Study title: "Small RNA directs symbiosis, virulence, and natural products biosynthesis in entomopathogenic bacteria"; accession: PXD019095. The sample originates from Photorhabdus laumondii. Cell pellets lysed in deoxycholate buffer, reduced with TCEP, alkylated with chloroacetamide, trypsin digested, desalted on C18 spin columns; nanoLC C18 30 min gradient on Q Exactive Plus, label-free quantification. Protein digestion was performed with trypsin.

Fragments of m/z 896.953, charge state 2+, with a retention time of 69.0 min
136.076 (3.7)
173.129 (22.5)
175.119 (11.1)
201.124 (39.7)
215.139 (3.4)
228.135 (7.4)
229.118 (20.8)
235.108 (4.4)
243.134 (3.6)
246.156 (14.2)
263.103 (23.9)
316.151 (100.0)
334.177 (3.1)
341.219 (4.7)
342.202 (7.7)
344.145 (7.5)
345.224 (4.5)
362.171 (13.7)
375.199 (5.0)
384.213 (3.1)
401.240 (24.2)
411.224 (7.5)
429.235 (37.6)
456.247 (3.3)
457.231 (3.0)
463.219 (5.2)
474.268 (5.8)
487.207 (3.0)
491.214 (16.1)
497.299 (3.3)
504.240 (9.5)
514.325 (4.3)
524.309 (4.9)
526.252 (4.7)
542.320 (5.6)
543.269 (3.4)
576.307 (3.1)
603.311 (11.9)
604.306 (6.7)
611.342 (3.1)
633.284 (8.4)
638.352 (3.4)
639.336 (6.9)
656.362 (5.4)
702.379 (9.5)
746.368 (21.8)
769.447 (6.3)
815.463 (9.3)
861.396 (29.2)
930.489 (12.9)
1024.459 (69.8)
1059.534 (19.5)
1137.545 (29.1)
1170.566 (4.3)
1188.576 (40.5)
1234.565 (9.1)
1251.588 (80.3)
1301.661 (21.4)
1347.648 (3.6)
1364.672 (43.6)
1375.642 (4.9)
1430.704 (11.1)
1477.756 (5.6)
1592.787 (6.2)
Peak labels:
immonium Y: 136.076
a2: 173.129
y1: 175.119
b2: 201.124
int(LE-CO): 215.139
int(IN): 228.135
int(LD): 229.118
int(LE): 243.134
y2: 246.156
b3: 316.151
int(IIN): 341.219
int(LDI): 342.202
y3: 375.199
a4: 401.240
b4-H2O: 411.224
b4: 429.235
int(DIIN): 456.247
int(DLEE): 487.207
y4: 504.240
a5: 514.325
b5-H2O: 524.309
b5: 542.320
y5: 633.284
b6-H2O: 638.352
b6-NH3: 639.336
b6: 656.362
y6: 746.368
b7: 769.447
y7: 861.396
y8: 1024.459
y9: 1137.545
y10-NH3: 1234.565
y10: 1251.588
y11-NH3: 1347.648
y11: 1364.672
y12: 1477.756
y13: 1592.787
Suggested sequence: SLDIINLYDLEEEAR (near certain, 99%)
Molecular formula: C78H125N19O29 | Calculated mass: 1791.8891 Da | Share of listed intensity explained: 72% | Bond coverage: 13 of 14 | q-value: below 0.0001 | Protein's organism: Photorhabdus laumondii | Stretches of unproven order: S1-L2
Probable second peptide in the scan: FDVEIEEDLVEEVAR, 2+, precursor 896.44. Ions: b2 263.103, y3 345.224, b3 362.171, y4 474.268, b4 491.214, y5 603.311, b5 604.306, y6 702.379, y7 815.463, y8 930.489, y9 1059.534, y10 1188.576, y11 1301.661, y12 1430.704